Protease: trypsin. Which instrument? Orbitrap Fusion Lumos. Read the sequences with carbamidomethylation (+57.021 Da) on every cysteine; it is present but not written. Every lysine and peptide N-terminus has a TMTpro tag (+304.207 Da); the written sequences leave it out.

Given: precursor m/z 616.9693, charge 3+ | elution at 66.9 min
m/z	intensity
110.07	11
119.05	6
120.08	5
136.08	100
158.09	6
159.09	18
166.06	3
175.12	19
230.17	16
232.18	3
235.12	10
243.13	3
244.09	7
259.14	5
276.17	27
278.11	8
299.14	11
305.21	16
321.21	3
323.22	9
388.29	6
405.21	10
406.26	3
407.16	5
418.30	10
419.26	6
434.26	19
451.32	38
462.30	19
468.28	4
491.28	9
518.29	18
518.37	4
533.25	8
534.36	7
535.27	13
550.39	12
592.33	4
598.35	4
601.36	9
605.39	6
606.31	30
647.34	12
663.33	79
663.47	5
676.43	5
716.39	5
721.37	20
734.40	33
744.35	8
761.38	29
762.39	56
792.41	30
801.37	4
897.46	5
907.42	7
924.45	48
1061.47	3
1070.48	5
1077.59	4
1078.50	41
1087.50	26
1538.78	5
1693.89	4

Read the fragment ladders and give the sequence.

The uncharged mass of the precursor at m/z 616.9693 (3+) is 1847.886 Da.

Beginning at water plus a proton (19.018), read the y ions from the C-terminus:
y1 175.12: +156.10 = R
y2 276.17: +101.05 = T
y3 405.21: +129.04 = E
y4 518.29: +113.08 = L/I
y5 647.34: +129.05 = E
y6 761.38: +114.04 = N
y7 924.45: +163.07 = Y
y8 1087.50: +163.05 = Y
Gap from the last y ion to MH+: 761.39 = a gap, left open

The b series goes from the N-terminus, and its starting value is a proton (1.007):
b1 434.26: +433.25 = E with the terminal +304.21
b2 491.28: +57.02 = G
b3 606.31: +115.03 = D
b4 663.33: +57.02 = G
b5 762.39: +99.06 = V

The match is EGDGVYYNELETR (calculated mass 1847.886 Da). The masses do not tell L from I, so that choice is not read from the ladders.

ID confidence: 99%
Explained peaks: imm Y = 136.08, y1-NH3 = 158.09, y1 = 175.12, internal EL = 243.13, internal NE = 244.09, y2-NH3 = 259.14, y2 = 276.17, internal YN = 278.11, tag ion = 305.21, y3 = 405.21, a1 = 406.26, internal YNE = 407.16, b1 = 434.26, b2 = 491.28, y4 = 518.29, b3 = 606.31, y5 = 647.34, b4 = 663.33, a5 = 734.40, y6-NH3 = 744.35, y6 = 761.38, b5 = 762.39, y7-NH3 = 907.42, y7 = 924.45, y8-NH3 = 1070.48, y8 = 1087.50